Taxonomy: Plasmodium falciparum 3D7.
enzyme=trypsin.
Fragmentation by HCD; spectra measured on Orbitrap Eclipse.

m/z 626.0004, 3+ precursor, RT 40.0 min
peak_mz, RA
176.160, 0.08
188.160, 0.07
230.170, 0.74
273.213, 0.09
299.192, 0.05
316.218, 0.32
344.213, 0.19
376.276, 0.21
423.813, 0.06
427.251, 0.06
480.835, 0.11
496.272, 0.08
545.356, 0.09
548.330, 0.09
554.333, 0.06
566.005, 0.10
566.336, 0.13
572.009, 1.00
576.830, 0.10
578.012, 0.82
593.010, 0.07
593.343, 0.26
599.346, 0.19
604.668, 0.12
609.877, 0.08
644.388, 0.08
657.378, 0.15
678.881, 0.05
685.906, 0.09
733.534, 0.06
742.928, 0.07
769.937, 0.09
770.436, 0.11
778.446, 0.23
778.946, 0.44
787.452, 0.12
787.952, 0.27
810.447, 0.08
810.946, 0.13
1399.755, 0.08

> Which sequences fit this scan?
(+229.16)-NM(+15.99)S(+79.97)EENIK(+229.16)K(+229.16) (almost certain, 99%)

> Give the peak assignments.
y1 +K(+229.16) at 376.276; y2 +K(+229.16) at 733.534; y3(2+) +I at 423.813; y4(2+) +N at 480.835; y5(2+) +E at 545.356; y6(2+) +E at 609.877; b1 +(+229.16)-N at 344.213; y7-98(2+) at 644.388; b2-64 at 427.251; a1 at 316.218; precursor-98(3+) at 593.343; precursor-64(3+) at 604.668; cleaved tag at 230.170

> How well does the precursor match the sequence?
The expected m/z is 626.0000, making the error +0.6 ppm.

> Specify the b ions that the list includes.
b1.

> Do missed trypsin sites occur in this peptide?
1 missed, following K8.